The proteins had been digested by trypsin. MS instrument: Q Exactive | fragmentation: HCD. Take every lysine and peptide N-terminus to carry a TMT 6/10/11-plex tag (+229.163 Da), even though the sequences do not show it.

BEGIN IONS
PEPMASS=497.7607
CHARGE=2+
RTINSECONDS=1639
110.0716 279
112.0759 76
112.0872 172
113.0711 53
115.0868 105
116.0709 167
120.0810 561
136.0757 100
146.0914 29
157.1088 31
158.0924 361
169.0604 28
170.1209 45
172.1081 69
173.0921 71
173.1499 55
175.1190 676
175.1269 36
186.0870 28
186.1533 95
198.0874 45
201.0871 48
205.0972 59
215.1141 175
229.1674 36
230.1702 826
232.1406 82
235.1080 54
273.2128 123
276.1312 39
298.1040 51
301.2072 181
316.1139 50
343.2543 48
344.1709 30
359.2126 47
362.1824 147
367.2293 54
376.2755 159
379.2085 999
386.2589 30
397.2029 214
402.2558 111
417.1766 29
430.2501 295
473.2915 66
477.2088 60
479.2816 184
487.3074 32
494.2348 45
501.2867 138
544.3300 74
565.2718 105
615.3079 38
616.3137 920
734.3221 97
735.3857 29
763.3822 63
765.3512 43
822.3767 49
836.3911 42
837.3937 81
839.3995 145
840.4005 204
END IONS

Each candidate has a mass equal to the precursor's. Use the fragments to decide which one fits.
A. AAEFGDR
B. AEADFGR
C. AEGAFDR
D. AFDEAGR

AEADFGR, candidate B. Number of matched b and y ions: 4 for A, 10 for B, 4 for C and 4 for D.

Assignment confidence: high
Marked peaks:
112.09  imm. R-NH3
120.08  imm. F
157.11  y1-H2O
158.09  y1-NH3
173.09  internal-EA-CO
175.12  y1
201.09  internal-EA
205.10  internal-FG
215.11  y2-NH3
230.17  whole tag
232.14  y2
273.21  a1
298.10  internal-EAD-H2O
301.21  b1
316.11  internal-EAD
362.18  y3-NH3
379.21  y3
402.26  a2
430.25  b2
473.29  a3
477.21  y4-NH3
494.23  y4
501.29  b3
565.27  y5
616.31  b4
735.39  a5
763.38  b5